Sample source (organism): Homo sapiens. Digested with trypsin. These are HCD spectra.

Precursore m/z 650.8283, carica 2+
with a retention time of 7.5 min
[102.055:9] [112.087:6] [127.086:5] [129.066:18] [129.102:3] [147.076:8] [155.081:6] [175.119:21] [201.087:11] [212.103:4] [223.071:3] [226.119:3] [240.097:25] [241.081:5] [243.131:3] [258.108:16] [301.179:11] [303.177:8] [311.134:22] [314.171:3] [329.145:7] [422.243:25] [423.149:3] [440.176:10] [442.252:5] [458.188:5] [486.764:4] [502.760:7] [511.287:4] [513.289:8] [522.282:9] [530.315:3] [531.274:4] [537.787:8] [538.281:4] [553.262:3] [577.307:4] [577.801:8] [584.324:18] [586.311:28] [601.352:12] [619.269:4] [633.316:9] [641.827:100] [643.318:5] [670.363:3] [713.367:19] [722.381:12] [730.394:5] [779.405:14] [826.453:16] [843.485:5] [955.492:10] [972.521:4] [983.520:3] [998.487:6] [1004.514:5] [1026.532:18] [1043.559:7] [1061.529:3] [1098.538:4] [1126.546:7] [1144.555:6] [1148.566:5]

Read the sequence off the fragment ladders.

The uncharged mass of the precursor at m/z 650.8283 (2+) is 1299.642 Da.

Start at 19.018 (water plus a proton) and follow the y series from the C-terminus:
y1 175.119: +156.101 = R
y2 303.177: +128.058 = Q
y4 530.315: +227.138 = perhaps A + R, or L/I + N, or Q + V (order unknown)
y5 601.352: +71.037 = A
y6 730.394: +129.042 = E
y7 843.485: +113.091 = L/I
y8 972.521: +129.036 = E
y9 1043.559: +71.038 = A
How far from the last y ion to MH+? 257.09 = perhaps C(+57.02) + P, or E + Q (order unknown)

For the b series, read from the N-terminus and start from a proton (1.007):
b2 258.108: +257.101 = perhaps A + W, or C(+57.02) + P, or E + Q (order unknown)
b3 329.145: +71.037 = A
b4 458.188: +129.043 = E
b(n) 998.487: +540.299 = a gap, not read here
b(n) 1126.546: +128.059 = Q
From the final b ion to the whole peptide (MH+ minus water): 156.09 = R

Partial sequence: <257.101>AELEA<227.138>QR. Read L as L or I.

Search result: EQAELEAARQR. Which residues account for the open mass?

The gap of 257.101 is EQ, calculated 257.101.
The gap of 227.138 is AR, calculated 227.138.
Its calculated mass is 1299.653 Da, and the precursor gives 1299.642.

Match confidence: probable
Ions assigned:
| m/z | ion |
|---|---|
| 175.119 | y1 |
| 303.177 | y2 |
| 530.315 | y4 |
| 601.352 | y5 |
| 301.179 | y5^2+ |
| 730.394 | y6 |
| 843.485 | y7 |
| 422.243 | y7^2+ |
| 972.521 | y8 |
| 486.764 | y8^2+ |
| 1043.559 | y9 |
| 522.282 | y9^2+ |
| 586.311 | y10^2+ |
| 258.108 | b2 |
| 329.145 | b3 |
| 458.188 | b4 |
| 998.487 | b9 |
| 1126.546 | b10 |
| 442.252 | y3-NH3 |
| 513.289 | y4-NH3 |
| 584.324 | y5-NH3 |
| 713.367 | y6-NH3 |
| 826.453 | y7-NH3 |
| 955.492 | y8-NH3 |
| 1026.532 | y9-NH3 |
| 577.307 | y10-H2O^2+ |
| 577.801 | y10-NH3^2+ |
| 240.097 | b2-H2O |
| 241.081 | b2-NH3 |
| 311.134 | b3-H2O |
| 440.176 | b4-H2O |
| 553.262 | b5-H2O |
| 102.055 | a1 |
| 641.827 | p-H2O^2+ |
| 201.087 | int. AE |
| 243.131 | int. EL |
| 314.171 | int. AEL |
| 112.087 | imm R-NH3 |